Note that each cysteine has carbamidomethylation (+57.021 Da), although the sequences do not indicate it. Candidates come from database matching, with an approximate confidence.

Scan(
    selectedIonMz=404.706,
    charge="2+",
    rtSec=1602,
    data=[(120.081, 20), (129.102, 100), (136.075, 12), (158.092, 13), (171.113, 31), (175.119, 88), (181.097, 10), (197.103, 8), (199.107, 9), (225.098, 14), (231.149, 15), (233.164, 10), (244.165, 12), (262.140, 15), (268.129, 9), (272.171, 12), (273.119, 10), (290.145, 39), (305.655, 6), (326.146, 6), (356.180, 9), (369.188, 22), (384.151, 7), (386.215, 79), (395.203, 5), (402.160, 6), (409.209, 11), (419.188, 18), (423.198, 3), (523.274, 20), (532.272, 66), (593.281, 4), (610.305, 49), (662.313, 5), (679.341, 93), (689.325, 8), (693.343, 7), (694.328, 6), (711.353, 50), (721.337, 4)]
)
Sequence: VADHPNR (likely)
Peak identities: 158.092 [y1-NH3+]; 171.113 [b2+]; 175.119 [y1+]; 262.140 [y4++]; 268.129 [b3-H2O+]; 369.188 [y3-NH3+]; 386.215 [y3+]; 395.203 [a4+]; 423.198 [b4+]; 523.274 [y4+]

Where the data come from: Species in the dataset: Homo sapiens and Mus musculus. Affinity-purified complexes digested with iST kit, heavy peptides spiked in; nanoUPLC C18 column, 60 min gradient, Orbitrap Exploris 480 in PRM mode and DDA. Protease: trypsin. The peptides were measured on Orbitrap Exploris 480.